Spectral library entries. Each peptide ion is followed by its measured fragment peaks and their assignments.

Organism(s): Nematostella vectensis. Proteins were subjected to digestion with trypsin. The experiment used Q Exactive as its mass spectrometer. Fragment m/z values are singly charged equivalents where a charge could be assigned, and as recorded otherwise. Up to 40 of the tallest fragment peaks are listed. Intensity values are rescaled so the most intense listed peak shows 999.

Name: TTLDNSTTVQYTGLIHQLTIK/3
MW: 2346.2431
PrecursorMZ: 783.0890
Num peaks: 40
175.11 575 a2
185.09 635 b2-H2O
187.14 230
201.12 350 internal TV
203.10 694 b2
229.12 229 internal LD
298.18 333 b3-H2O
300.17 199
361.24 193 y3
400.23 192
401.22 297
585.31 480
602.39 221 y5
698.39 815
724.44 512
739.45 791 y6
762.87 194
775.86 401
827.43 372
852.54 195 y7
1022.64 692 y9
1055.55 260
1073.09 358 y19(2+)
1073.57 300
1123.68 898 y10
1202.62 183
1229.56 192
1286.75 953 y11
1352.70 176
1397.78 391 y12-NH3
1414.80 999 y12
1513.87 356 y13
1614.91 704 y14
1715.97 539 y15
1746.84 231
1803.00 440 y16
1917.04 493 y17
2015.05 299 y18-NH3
2032.06 701 y18
2194.09 236
How sure: 0.99

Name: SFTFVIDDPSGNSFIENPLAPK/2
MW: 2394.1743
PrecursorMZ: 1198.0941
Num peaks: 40
173.13 116
207.11 70 a2
235.11 77 b2
244.17 337 y2
249.12 135 internal FT
315.20 105 y3
318.14 306 b3-H2O
336.16 212 b3
348.19 109 internal TFV
360.16 100
437.22 88
447.20 68
465.21 434 b4-H2O
483.22 172 b4
525.34 312 y5
546.27 76
554.30 107 a5
564.28 260 b5-H2O
571.30 81
582.29 254 b5
639.38 157 y6
677.36 63 b6-H2O
768.43 118 y7
946.43 74
1112.78 74
1115.61 97 y10
1210.12 134
1227.60 81
1286.67 80 y12
1470.76 999 y14
1585.78 200 y15
1700.81 436 y16
1813.89 357 y17
2362.20 72
2394.24 142
2530.26 130
2658.31 85
2676.30 85
2861.40 72
3220.58 111
How sure: 0.99

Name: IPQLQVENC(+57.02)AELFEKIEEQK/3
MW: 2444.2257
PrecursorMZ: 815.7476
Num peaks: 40
199.11 72
226.12 198 internal PQ
227.10 108
258.14 94 y2-NH3
275.17 69 y2
306.16 73
334.16 72
339.20 174 b3
467.26 76 internal PQLQ
533.26 70 y4
713.35 75
774.44 89 y6
819.40 88 y13(2+)
903.47 145 y7
963.48 77
991.53 70
1039.46 66
1050.55 269 y8
1136.49 229
1163.63 183 y9
1282.61 115 b11
1292.68 131 y10
1320.63 788
1419.69 103
1501.67 133
1528.73 339
1612.76 64
1752.84 96
1766.83 181 y14
1865.89 206 y15
1976.93 268 y16-NH3
1993.95 224 y16
2107.04 398 y17
2137.02 207
2217.08 69 y18-H2O
2218.08 118 y18-NH3
2235.11 134 y18
2315.12 203 y19-NH3
2332.15 999 y19
2445.22 633 p
How sure: 0.99

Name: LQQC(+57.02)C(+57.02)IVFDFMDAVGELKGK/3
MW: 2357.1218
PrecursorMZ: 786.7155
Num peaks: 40
204.13 248 y2
225.12 265 b2-NH3
242.15 639 b2
242.19 160 internal LK
249.16 264
263.10 303 internal FD
332.23 249 y3
338.18 197
341.09 204
432.10 209
434.15 180 internal C(+57.02)C(+57.02)I
445.31 278 y4
487.27 204
545.18 219
581.27 170
631.38 999 y6
690.27 163 b5
712.31 483
728.86 176 y13(2+)
730.44 292 y7
778.40 212 y14(2+)
801.48 474 y8
803.36 372 b6
825.39 278
838.44 149
900.49 137
902.43 209 b7
916.50 949 y9
972.46 273
1015.56 222
1047.55 268 y10
1102.54 342
1164.52 183 b9
1194.62 514 y11
1309.66 300 y12
1310.65 208
1456.71 303 y13
1457.73 415
1988.95 254 y17
2098.97 754 y18-H2O
How sure: 0.99

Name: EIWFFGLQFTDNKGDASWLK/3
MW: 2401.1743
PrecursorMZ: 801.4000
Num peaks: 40
187.09 154
197.13 118
215.14 535 a2
240.13 111
243.13 115 b2
260.20 109 y2
274.12 117
289.13 117
303.18 155
306.16 218 internal WF-CO
334.15 109 internal WF
411.20 338 b3-H2O
429.21 134 b3
604.35 173 y5
644.33 130
662.27 173
763.32 603
776.39 253 y7
818.37 144
876.40 240
950.44 126
987.48 324 y17(2+)
1018.53 172 y9
1119.49 106
1120.54 193
1133.56 111 y10
1234.60 380 y11
1237.54 296
1350.62 137
1381.67 404 y12
1487.68 265
1492.71 227 y13-NH3
1509.73 234 y13
1622.82 96 y14
1679.84 749 y15
1826.91 999 y16
2069.99 170
2127.01 641
2143.03 224
2160.06 366 y18
How sure: 0.99